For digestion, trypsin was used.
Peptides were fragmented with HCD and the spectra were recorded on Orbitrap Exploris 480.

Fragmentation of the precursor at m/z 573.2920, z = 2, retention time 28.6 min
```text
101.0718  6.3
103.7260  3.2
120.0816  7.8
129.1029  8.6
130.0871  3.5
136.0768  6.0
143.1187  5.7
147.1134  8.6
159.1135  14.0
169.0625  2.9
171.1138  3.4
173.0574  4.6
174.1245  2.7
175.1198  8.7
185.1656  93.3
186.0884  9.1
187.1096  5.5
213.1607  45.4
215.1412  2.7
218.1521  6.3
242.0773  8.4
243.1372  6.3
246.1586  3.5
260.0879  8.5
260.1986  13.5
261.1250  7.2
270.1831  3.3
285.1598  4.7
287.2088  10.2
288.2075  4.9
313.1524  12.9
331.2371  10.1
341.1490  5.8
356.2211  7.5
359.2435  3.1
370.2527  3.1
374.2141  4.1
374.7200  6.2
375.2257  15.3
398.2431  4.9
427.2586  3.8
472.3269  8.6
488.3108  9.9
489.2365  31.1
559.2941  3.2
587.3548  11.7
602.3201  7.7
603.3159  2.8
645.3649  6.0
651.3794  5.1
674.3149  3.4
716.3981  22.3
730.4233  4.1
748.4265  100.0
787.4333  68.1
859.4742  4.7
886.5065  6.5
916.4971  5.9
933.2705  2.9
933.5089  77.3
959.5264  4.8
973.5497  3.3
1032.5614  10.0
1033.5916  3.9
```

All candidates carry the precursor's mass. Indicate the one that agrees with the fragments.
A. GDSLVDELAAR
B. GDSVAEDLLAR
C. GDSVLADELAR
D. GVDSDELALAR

Final answer: B, GDSVAEDLLAR.

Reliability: high, 90%
Peak identities: 787.4333 (y_7), 716.3981 (y_6), 587.3548 (y_5), 175.1198 (y_1), 472.3269 (y_4), 260.0879 (b_3), 242.0773 (b_3-H2O), 886.5065 (y_8), 341.1490 (b_4-H2O), 173.0574 (b_2), 246.1586 (y_2), 973.5497 (y_9), 359.2435 (y_3)
Another precursor seems to contribute: LVGQPYLDLK [z=2] - 147.1134 (y_1), 213.1607 (b_2), 260.1986 (y_2), 270.1831 (b_3), 375.2257 (y_3), 398.2431 (b_4), 488.3108 (y_4), 651.3794 (y_5), 748.4265 (y_6), 933.5089 (y_8)